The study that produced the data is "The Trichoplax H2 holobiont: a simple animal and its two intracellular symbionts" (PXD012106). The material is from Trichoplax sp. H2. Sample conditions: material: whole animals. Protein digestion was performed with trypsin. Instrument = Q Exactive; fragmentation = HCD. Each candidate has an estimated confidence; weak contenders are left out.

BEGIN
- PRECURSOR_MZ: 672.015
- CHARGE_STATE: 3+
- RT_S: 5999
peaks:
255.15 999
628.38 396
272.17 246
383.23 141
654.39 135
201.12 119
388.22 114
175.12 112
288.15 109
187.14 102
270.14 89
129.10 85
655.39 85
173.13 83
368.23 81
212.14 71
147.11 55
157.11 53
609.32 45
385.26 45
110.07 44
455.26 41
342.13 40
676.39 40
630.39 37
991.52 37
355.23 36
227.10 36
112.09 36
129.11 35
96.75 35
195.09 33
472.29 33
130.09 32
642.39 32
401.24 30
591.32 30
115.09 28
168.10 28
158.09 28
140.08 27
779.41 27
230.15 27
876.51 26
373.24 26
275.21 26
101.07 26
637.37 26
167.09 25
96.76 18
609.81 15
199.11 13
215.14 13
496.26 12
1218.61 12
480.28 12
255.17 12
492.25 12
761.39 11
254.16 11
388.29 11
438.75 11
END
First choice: TIGHTVTSPEDTVC[Carbamidomethyl]QLKK
ID confidence: 90%
Could also be: none found
Modifications: carbamidomethylation on C14
Elemental formula: C85H144N24O30S
Explained intensity: 15%
From protein: Phosphomannomutase (TRIADDRAFT_52968, B3RMY2)
Residues: 225-242
Order taken from the database: T1-I2, G3-S8, P9-E10, T12-V13, C14-Q15
Fragment matches:
Imm-Q: 101.07
Imm-H: 110.07
y1-H2O: 129.10
y1-NH3: 130.09
y1: 147.11
a2: 187.14
b2: 215.14
y2: 275.21
y3: 388.29
y7++: 438.75
y8++: 496.26
b6-H2O: 591.32
y10++: 609.32
y5: 676.39
b8-H2O: 779.41
y7: 876.51
y8: 991.52